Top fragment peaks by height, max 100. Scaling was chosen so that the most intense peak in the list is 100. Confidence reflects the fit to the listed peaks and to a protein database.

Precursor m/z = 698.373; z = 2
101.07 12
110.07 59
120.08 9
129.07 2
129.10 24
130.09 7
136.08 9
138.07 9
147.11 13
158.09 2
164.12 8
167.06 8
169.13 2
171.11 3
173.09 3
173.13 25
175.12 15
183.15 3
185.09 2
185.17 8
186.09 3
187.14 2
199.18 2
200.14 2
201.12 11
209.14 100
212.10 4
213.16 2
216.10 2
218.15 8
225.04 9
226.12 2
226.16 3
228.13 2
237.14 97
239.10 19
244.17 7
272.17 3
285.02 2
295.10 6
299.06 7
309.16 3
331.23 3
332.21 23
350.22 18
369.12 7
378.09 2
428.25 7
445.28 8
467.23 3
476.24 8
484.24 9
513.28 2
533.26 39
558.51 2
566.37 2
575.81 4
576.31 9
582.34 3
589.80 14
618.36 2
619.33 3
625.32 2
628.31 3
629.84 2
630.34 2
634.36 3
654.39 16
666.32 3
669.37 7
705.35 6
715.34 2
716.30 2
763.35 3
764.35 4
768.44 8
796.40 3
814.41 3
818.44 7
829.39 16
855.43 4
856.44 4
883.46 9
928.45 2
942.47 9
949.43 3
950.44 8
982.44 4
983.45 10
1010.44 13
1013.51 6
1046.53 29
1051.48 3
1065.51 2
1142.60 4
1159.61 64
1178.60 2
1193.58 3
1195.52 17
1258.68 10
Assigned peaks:
147.11 → y1
218.15 → y2
331.23 → y3
445.28 → y4
582.34 → y5
669.37 → y6
768.44 → y7
883.46 → y8
1046.53 → y9
1159.61 → y10
1258.68 → y11
629.84 → y11 2+
237.14 → b2
350.22 → b3
513.28 → b4
628.31 → b5
814.41 → b7
476.24 → b8 2+
1065.51 → b9
533.26 → b9 2+
1178.60 → b10
589.80 → b10 2+
625.32 → b11 2+
129.10 → y1-H2O
130.09 → y1-NH3
200.14 → y2-H2O
201.12 → y2-NH3
428.25 → y4-NH3
332.21 → b3-H2O
796.40 → b7-H2O
467.23 → b8-H2O 2+
209.14 → a2
185.17 → VI-CO internal
213.16 → VI internal
228.13 → NI internal
110.07 → immonium H
136.08 → immonium Y
ID: HVIYDVSHNIAK
Confidence: almost certain
Elemental formula: C63H98N18O18 | Intensity explained: 63%

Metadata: The sample analysed here came from Homo sapiens. Recorded for this sample: material: bladder tissue; method: LC-MS/MS, Q Exactive HF. Precursor fragmentation: HCD.